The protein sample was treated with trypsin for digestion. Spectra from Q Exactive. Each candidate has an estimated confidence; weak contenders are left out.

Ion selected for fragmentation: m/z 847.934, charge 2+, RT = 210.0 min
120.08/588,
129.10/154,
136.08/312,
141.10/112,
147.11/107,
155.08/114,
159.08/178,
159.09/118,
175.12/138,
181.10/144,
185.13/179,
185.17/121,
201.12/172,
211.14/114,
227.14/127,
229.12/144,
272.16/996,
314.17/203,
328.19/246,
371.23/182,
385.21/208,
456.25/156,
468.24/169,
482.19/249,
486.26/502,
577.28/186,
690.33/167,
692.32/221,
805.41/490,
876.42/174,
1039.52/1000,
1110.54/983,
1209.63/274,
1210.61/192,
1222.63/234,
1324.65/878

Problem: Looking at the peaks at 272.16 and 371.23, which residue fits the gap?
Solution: The residue matching the gap of 99.07 is valine (V), residue mass 99.07.

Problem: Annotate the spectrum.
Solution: {"175.12": "y1 +R", "692.32": "y6", "805.41": "y7 +I", "1039.52": "y9 +SF", "1110.54": "y10 +A", "1209.63": "y11 +V", "1324.65": "y12 +D", "159.08": "b2 +SA", "272.16": "b3 +L", "371.23": "b4 +V", "486.26": "b5 +D", "468.24": "b5-H2O", "185.13": "int. AL", "314.17": "int. VDV", "328.19": "int. LVD", "385.21": "int. VDVA", "120.08": "imm(F)"}

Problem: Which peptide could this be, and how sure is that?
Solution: SALVDVASFIEETASR 0.99

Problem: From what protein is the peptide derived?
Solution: 3-isopropylmalate dehydratase (LEU2, B8CEE0, Thalassiosira pseudonana), residues 112 to 127.

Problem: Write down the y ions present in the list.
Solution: y1, y6, y7, y9, y10, y11 and y12.